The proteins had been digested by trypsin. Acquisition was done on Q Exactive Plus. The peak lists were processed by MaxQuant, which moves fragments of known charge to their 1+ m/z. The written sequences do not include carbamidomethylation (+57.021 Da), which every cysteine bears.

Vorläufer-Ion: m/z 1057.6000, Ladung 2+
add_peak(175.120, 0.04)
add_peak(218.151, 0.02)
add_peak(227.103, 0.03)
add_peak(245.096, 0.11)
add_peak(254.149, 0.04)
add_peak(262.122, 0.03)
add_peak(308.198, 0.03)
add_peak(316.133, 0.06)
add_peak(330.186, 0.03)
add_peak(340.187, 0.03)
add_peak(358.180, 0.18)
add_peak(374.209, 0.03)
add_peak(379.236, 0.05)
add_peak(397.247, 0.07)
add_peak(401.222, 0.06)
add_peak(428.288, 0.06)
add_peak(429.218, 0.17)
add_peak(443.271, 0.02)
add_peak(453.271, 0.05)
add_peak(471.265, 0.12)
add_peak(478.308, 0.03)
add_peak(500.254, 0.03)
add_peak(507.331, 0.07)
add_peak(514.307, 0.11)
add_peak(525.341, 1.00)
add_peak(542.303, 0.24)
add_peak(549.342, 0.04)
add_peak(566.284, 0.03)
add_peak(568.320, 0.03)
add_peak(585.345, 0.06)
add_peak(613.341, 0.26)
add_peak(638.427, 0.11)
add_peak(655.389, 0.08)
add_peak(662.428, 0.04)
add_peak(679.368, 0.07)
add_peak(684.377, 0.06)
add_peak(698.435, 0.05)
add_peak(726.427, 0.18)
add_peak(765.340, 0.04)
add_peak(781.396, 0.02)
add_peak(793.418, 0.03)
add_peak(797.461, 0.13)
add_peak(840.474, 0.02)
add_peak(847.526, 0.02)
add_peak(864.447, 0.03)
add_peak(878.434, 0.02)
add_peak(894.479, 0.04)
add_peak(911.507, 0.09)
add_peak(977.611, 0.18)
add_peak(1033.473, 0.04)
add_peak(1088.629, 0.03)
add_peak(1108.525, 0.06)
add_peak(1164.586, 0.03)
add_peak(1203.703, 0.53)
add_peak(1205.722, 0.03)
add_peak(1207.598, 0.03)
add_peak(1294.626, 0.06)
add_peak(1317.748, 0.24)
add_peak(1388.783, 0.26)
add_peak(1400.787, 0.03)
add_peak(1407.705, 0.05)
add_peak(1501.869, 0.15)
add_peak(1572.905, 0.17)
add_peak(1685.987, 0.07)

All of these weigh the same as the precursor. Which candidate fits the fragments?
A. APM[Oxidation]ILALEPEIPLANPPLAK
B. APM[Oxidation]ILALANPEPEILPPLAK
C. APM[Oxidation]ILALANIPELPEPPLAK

B, that is, APM[Oxidation]ILALANPEPEILPPLAK. Matched b and y ion counts: 12 for A, 18 for B and 16 for C.

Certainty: 99%
Annotated peaks: y2 (218.151); internal PE (227.103); internal PM[Oxidation] (245.096); internal LPP (308.198); b3 (316.133); internal PEI (340.187); internal PM[Oxidation]I (358.180); internal PPLA (379.236); a4 (401.222); y4 (428.288); b4 (429.218); internal PEIL (453.271); internal PM[Oxidation]IL (471.265); b5-64 (478.308); a5 (514.307); y5 (525.341); b5 (542.303); b6-64 (549.342); internal PEPEI (566.284); a6 (585.345); b6 (613.341); y6 (638.427); internal PM[Oxidation]ILAL (655.389); b7-64 (662.428); internal PEPEIL (679.368); a7 (698.435); b7 (726.427); b8 (797.461); b9-17 (894.479); b9 (911.507); y9 (977.611); y11 (1203.703); y12 (1317.748); y13 (1388.783); y14 (1501.869); y15 (1572.905); y16 (1685.987)